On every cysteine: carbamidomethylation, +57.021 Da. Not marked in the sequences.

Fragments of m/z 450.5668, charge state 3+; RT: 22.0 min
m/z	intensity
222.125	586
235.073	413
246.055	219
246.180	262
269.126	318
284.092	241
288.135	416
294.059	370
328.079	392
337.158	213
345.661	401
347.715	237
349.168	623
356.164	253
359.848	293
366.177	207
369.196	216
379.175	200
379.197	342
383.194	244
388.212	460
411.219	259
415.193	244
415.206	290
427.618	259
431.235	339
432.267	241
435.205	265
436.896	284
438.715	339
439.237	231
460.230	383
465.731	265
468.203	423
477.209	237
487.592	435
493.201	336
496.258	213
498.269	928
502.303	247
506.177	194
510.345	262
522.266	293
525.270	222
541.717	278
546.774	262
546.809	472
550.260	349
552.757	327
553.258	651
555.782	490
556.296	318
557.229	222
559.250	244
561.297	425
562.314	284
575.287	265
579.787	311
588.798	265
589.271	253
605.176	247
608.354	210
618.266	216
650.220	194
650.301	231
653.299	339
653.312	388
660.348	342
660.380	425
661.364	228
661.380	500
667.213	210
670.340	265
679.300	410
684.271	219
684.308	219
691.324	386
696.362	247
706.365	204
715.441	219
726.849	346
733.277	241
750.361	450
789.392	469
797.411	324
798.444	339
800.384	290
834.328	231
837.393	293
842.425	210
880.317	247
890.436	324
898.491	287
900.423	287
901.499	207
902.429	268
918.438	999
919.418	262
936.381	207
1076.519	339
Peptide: [-18.0106]-EKDPTHVEWVK, likely
Observed mass: 1348.679 Da
Ion assignments: b2-H2O 222.13; y2 246.18; b6 2+ 345.66; internal HVE 366.18; y3 432.27; y8 2+ 498.27; a5 525.27; y9-H2O 2+ 546.77; b9 2+ 552.76; b5 553.26; y9 2+ 555.78; y4 561.30; y5 660.38; internal PTHVEW 750.36; b7 789.39; a8 890.44; y7 898.49; b8-H2O 900.42; b8 918.44

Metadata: The material is from Adineta vaga. Recorded for this sample: material: whole animal soluble protein extract. Proteolytic enzyme: trypsin. The spectra were recorded on timsTOF Pro.